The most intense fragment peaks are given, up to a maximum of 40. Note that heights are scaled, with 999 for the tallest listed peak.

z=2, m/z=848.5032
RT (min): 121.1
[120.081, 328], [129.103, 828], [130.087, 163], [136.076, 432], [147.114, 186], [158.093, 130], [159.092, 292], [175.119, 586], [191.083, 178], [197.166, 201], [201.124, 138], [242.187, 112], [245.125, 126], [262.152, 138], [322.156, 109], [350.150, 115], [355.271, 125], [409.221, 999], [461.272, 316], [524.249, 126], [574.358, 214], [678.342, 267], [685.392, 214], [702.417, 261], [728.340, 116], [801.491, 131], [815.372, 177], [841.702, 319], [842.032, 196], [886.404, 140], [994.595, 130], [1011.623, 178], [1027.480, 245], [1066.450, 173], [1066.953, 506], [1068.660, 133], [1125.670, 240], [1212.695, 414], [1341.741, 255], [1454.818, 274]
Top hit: KLLESGGPLVQLGGSLK, 99%
Bonds covered: 10 of 16; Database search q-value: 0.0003; Observed mass: 1694.992 Da; Cleavage: one end was not made by the enzyme; Order not fixed by the main ion series: K1-L2, P8-L9, G13-L16
Peak labels: y1-H2O = 129.103 | y13 = 1212.695 | y5 = 461.272 | y15 = 1454.818 | y7 = 702.417 | y14 = 1341.741 | y12 = 1125.670 | y6 = 574.358 | b7 = 685.392 | y1 = 147.114 | y10 = 1011.623 | y1-NH3 = 130.087 | y8 = 801.491 | b10 = 994.595 | b3 = 355.271 | b2 = 242.187

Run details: Digest: trypsin. Instrument used: Q Exactive HF. Fragmentation used: HCD.